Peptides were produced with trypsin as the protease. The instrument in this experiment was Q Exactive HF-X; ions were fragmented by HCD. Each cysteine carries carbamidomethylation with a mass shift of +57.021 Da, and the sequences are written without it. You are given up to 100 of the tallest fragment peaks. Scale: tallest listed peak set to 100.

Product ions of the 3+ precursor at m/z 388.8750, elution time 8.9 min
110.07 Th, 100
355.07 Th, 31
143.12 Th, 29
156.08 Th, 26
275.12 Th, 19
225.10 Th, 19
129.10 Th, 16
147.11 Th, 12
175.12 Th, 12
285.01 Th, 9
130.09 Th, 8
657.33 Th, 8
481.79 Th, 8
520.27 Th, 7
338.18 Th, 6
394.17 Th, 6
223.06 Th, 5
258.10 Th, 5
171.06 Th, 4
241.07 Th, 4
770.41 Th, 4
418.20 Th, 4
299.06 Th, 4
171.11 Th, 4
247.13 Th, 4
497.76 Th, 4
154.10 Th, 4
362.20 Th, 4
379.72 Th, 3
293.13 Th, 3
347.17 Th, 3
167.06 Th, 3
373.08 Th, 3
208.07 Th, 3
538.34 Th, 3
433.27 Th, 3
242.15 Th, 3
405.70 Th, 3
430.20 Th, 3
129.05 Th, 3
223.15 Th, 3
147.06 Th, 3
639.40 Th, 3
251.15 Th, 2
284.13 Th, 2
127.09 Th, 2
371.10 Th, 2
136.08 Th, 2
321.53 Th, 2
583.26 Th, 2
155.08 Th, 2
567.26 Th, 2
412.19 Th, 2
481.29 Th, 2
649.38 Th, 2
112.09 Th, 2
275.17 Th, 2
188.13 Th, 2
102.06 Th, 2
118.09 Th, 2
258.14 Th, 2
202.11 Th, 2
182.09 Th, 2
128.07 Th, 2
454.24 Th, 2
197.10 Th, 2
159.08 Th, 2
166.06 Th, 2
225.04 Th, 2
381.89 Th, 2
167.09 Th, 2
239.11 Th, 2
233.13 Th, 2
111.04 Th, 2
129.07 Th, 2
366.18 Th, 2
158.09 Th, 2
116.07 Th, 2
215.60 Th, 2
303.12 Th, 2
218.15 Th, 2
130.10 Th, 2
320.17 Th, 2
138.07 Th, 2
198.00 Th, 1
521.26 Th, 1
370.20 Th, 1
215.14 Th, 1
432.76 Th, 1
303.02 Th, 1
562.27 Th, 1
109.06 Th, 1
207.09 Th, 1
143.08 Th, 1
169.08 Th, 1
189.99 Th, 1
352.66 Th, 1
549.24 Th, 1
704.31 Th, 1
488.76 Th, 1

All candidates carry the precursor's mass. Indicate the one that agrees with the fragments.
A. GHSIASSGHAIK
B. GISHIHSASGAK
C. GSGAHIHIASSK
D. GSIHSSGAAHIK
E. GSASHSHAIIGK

B fits best.

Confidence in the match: 99%
Peak labels:
m/z 110.07: imm. H
m/z 129.10: y1-H2O
m/z 130.09: y1-NH3
m/z 143.12: a2
m/z 147.11: y1
m/z 171.11: b2
m/z 218.15: y2
m/z 258.14: b3
m/z 275.17: y3
m/z 320.17: internal ISH-H2O
m/z 338.18: internal ISH
m/z 362.20: y4
m/z 454.24: y9++
m/z 497.76: y10++
m/z 520.27: y6
m/z 657.33: y7
m/z 770.41: y8